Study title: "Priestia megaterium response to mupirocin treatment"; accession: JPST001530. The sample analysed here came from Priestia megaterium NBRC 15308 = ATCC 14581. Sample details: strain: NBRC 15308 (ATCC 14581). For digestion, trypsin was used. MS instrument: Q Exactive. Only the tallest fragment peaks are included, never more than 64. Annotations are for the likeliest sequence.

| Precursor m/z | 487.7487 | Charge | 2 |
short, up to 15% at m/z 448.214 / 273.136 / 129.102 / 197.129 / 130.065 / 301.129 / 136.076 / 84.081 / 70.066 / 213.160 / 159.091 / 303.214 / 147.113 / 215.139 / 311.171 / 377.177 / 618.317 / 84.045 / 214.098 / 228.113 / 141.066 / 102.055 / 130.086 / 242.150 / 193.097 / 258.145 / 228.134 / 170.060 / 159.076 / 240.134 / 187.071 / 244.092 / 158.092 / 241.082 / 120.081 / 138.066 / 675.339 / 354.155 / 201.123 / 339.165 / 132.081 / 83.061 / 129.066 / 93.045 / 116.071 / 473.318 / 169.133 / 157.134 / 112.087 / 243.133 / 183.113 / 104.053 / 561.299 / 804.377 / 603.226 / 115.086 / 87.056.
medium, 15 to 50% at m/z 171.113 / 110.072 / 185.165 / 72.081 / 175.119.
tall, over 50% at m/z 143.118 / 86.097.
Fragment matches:
86.097	imm(L/I)
112.087	imm(R-NH3)
141.066	internal-AS-H2O
143.118	a2
158.092	y1-NH3
159.076	internal-AS
171.113	b2
175.119	y1
187.071	internal-AD
242.150	b3
244.092	internal-ADG
339.165	b4-H2O
377.177	y3
448.214	y4
561.299	y5
618.317	y6
804.377	y8
Peptide call: GLADGLASDR (confidence 0.99)
Modified residues: none
Cleavages seen: 7 of 9
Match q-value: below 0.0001
Measured neutral mass: 973.483 Da
Order taken from the database: G1-L2, S8-D9